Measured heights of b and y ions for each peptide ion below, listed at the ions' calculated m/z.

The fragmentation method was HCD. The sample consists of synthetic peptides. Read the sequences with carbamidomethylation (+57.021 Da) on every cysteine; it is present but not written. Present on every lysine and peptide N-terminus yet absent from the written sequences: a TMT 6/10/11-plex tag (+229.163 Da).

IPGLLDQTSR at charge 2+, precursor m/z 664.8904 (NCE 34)
986.527: 100 = y9; 343.254: 93 = b1; 491.257: 33 = y4; 838.524: 14 = b6
175.119: 8 = y1; 493.767: 7 = y9²⁺; 610.413: 7 = b4; 723.497: 4 = b5
889.474: 4 = y8; 606.284: 3 = y5; 262.151: 2 = y2; 363.199: 2 = y3
719.368: 2 = y6; 966.582: 2 = b7; 832.452: 1 = y7; 1067.630: 1 = b8

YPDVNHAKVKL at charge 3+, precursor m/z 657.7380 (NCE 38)
789.990: 100 = y10²⁺; 393.234: 65 = b1; 683.950: 43 = y8²⁺; 605.313: 42 = b3
489.360: 22 = y2; 508.865: 21 = y5²⁺; 818.425: 20 = b5; 577.395: 18 = y6²⁺
692.393: 16 = b8²⁺; 588.428: 13 = y3; 634.416: 13 = y7²⁺; 945.686: 13 = y4
741.927: 10 = b9²⁺; 1016.723: 9 = y5; 473.347: 8 = y4²⁺; 132.102: 7 = y1
704.382: 6 = b4; 955.484: 6 = b6; 478.245: 5 = b6²⁺; 513.764: 3 = b7²⁺
741.464: 3 = y9²⁺

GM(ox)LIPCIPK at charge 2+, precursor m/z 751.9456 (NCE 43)
473.328: 100 = y2; 843.496: 19 = y5; 434.227: 15 = b2; 547.311: 14 = b3
376.276: 13 = y1; 287.192: 12 = b1; 586.413: 7 = y3; 660.395: 6 = b4
746.443: 2 = y4

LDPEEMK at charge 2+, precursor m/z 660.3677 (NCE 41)
458.281: 100 = b2; 862.454: 56 = y5; 376.276: 28 = y1; 343.254: 25 = b1
507.316: 21 = y2; 636.359: 14 = y3; 813.419: 10 = b5; 684.377: 7 = b4
765.401: 5 = y4; 977.481: 5 = y6; 555.334: 2 = b3; 944.460: 2 = b6

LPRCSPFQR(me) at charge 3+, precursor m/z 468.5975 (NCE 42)
343.254: 100 = b1; 189.135: 71 = y1; 561.314: 58 = y4; 464.262: 29 = y3
422.239: 28 = b5²⁺; 531.269: 28 = y8²⁺; 298.708: 22 = b3²⁺; 808.377: 20 = y6
648.346: 18 = y5; 544.300: 15 = b7²⁺; 317.193: 14 = y2; 281.161: 10 = y4²⁺
378.723: 8 = b4²⁺; 470.765: 5 = b6²⁺; 608.329: 5 = b8²⁺; 596.408: 4 = b3
440.307: 3 = b2; 482.743: 2 = y7²⁺; 1061.531: 2 = y8

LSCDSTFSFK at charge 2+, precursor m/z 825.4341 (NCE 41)
376.276: 100 = y1; 705.344: 97 = b4; 343.254: 95 = b1; 610.376: 51 = y3
523.344: 46 = y2; 430.286: 40 = b2; 757.445: 28 = y4; 893.424: 26 = b6
792.376: 25 = b5; 945.524: 25 = y6; 590.317: 12 = b3; 1040.492: 12 = b7
1127.524: 9 = b8; 1060.551: 7 = y7; 1307.614: 5 = y9; 1220.582: 3 = y8
1274.592: 2 = b9

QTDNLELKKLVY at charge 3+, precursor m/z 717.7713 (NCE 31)
789.505: 100 = y9²⁺; 574.303: 67 = b3; 611.420: 50 = y6²⁺; 897.542: 50 = y11²⁺
930.473: 31 = b6; 358.229: 29 = b1; 700.911: 27 = b8²⁺; 688.346: 19 = b4
751.492: 17 = y4; 801.430: 15 = b5; 732.484: 12 = y8²⁺; 675.942: 10 = y7²⁺
847.019: 10 = y10²⁺; 554.878: 8 = y5²⁺; 459.276: 6 = b2; 879.540: 6 = b9²⁺
1043.557: 6 = b7; 1221.833: 6 = y6; 182.081: 2 = y1

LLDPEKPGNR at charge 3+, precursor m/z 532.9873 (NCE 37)
513.798: 100 = y7²⁺; 571.365: 55 = b3; 400.751: 11 = y5²⁺; 175.119: 8 = y1
343.254: 7 = b1; 577.863: 7 = b6²⁺; 443.236: 6 = y4; 456.338: 6 = b2
711.922: 3 = b9²⁺; 627.854: 2 = y9²⁺; 797.461: 2 = b5; 1026.589: 2 = y7